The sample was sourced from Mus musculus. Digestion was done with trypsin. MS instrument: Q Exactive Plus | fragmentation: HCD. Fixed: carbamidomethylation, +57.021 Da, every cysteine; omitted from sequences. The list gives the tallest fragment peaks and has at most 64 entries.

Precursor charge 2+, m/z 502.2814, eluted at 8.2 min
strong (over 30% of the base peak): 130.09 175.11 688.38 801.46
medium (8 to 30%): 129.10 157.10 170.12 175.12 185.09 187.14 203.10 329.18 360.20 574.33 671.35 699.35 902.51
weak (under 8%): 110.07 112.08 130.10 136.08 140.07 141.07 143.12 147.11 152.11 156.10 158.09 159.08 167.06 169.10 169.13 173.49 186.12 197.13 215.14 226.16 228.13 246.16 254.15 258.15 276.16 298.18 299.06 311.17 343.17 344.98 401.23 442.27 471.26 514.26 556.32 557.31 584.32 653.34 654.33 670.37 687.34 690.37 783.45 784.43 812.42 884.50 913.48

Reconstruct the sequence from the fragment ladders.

The 2+ precursor ion, m/z 502.2814, has neutral mass 1002.548 Da.

y series, read from the C-terminus, beginning at water plus a proton (19.018):
y1 175.12: +156.10 = R
y2 246.16: +71.04 = A
y3 360.20: +114.04 = N
y? 574.33: +214.13 = possibly L/I + T
y? 688.38: +114.05 = N
y? 801.46: +113.08 = L/I
y? 902.51: +101.05 = T
From: last y ion; to: whole peptide (MH+); difference: 101.05 = T

The steps fix TTLN<gap 214.13>NAR, where a mass stands for residues that they leave open. L = Leu or Ile.

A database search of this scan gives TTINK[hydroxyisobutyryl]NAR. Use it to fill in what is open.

K[hydroxyisobutyryl] weighs 214.132, for the gap of 214.13.
Total: 1002.546 Da calculated, 1002.548 Da from the precursor.

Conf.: fairly high
Assigned peaks:
y1-NH3: 158.09
a2: 175.11
y1: 175.12
b2-H2O: 185.09
internal-TI-CO: 187.14
internal-TI-H2O: 197.13
b2: 203.10
internal-TI: 215.14
internal-IN: 228.13
y2: 246.16
b3-H2O: 298.18
internal-NK[hydroxyisobutyryl]: 329.18
y3-NH3: 343.17
y3: 360.20
y6 2+: 401.23
internal-INK[hydroxyisobutyryl]: 442.27
internal-NK[hydroxyisobutyryl]NA: 514.26
y4-H2O: 556.32
y4-NH3: 557.31
y4: 574.33
y5-NH3: 671.35
y5: 688.38
y6-NH3: 784.43
y6: 801.46
b7-NH3: 812.42
y7-H2O: 884.50
y7: 902.51